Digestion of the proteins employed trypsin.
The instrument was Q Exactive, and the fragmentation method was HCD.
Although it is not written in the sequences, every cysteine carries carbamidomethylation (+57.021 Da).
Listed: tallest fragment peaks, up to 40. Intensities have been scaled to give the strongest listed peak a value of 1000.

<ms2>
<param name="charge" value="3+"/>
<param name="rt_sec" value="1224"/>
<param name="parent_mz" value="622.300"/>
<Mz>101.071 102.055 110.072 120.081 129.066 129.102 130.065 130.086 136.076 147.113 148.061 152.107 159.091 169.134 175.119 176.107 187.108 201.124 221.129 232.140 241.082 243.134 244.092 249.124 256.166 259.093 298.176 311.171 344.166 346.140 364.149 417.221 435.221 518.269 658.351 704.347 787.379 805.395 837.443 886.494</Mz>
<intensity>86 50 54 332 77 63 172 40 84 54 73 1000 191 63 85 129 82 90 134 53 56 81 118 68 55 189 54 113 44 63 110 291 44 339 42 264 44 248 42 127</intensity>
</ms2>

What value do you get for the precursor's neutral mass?
1863.878 Da = 3 × (m/z − 1.00728).

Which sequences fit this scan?
FTDVNGETK[+68.0262]TWTGQGR, 0.99

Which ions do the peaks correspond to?
175.119: y1 | 232.140: y2 | 417.221: y4 | 518.269: y5 | 704.347: y6 | 805.395: y7 | 249.124: b2 | 364.149: b3 | 344.166: y6-NH3²⁺ | 787.379: y7-H2O | 346.140: b3-H2O | 221.129: a2 | 298.176: internal TK[+68.0262] | 101.071: immonium Q | 102.055: immonium E | 120.081: immonium F | 159.091: immonium W

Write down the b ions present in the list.
b2 and b3.

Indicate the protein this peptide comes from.
DNA-binding protein StpA (stpA, P0ACG2), residues 99 to 114.

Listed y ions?
y1, y2, y4, y5, y6 and y7.

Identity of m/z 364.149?
Peak at m/z 364.149, assigned b3: the first 3 residues (FTD), charge 1+.